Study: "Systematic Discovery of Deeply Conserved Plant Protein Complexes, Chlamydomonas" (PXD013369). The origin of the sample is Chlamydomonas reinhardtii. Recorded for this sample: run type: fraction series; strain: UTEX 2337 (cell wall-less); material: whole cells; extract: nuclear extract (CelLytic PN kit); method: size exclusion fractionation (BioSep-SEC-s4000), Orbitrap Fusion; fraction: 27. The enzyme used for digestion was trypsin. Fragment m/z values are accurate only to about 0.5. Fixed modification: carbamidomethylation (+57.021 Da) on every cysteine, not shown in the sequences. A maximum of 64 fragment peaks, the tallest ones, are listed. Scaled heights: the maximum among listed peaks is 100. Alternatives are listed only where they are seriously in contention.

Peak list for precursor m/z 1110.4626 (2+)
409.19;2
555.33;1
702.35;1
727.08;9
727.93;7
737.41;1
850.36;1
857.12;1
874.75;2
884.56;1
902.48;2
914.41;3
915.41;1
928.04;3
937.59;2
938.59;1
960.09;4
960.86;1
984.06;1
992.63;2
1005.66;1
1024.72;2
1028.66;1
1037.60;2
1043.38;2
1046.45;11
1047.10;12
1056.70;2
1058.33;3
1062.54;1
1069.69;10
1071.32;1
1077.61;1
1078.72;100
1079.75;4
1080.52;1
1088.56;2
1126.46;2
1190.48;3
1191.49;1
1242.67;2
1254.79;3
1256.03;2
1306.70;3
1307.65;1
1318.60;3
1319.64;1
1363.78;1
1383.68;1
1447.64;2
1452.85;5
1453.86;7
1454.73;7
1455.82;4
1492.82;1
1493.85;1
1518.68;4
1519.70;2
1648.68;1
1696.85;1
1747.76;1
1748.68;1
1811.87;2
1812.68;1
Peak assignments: 914.41 is y8, 1190.48 is y10, 1318.60 is y11, 1518.68 is y13, 960.09 is y17^2, 1024.72 is y18^2, 1306.70 is b12, 915.41 is y8 isotope, 1191.49 is y10 isotope, 1307.65 is b12 isotope, 1319.64 is y11 isotope, 1519.70 is y13 isotope
Peptide: TAETGLEAEKM[+15.9949]EGGM[+15.9949]EDMMK, 85%
PTMs: oxidation on M11 and oxidation on M15 | Error: +0.2 ppm | Matched intensity: 11% | Bonds covered: 6 of 19